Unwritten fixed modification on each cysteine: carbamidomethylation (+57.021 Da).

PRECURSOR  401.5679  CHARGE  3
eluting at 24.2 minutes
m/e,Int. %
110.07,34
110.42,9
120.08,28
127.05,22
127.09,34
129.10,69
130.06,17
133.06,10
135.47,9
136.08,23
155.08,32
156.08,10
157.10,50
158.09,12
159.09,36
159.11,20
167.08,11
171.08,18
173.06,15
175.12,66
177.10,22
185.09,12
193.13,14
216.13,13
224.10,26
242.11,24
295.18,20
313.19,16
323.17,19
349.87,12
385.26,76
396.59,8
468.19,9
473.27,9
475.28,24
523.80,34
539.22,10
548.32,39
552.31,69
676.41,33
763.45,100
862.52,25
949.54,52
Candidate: VGPSVSKYPLR
Assignment confidence: 0.99
Mods: none
Molecular formula: C55H91N15O15
Error: -0.0 ppm
Cleavages seen: 9 of 10
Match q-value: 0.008
Protein: Fibronectin (FN1, P02751)
Species: Homo sapiens
Measured neutral mass: 1201.682 Da
Marked peaks: 763.45 y6, 385.26 y3, 552.31 y10 2+, 129.10 a2, 175.12 y1, 949.54 y8, 157.10 b2, 548.32 y4, 127.09 int(GP-CO), 523.80 y9 2+, 676.41 y5, 155.08 int(GP), 224.10 int(GPS-H2O), 862.52 y7, 242.11 int(GPS), 475.28 y8 2+, 136.08 immonium Y, 323.17 b4-H2O, 193.13 y3 2+, 216.13 int(SK), 158.09 y1-NH3, 185.09 int(PS), 167.08 int(PS-H2O)

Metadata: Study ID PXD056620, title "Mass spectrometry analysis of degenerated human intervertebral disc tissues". The sample comes from Homo sapiens. Sample conditions: material: intervertebral disc; clinical group: degenerative disc disease. Peptides were generated by digestion with trypsin. Run on Q Exactive HF, fragmented with HCD.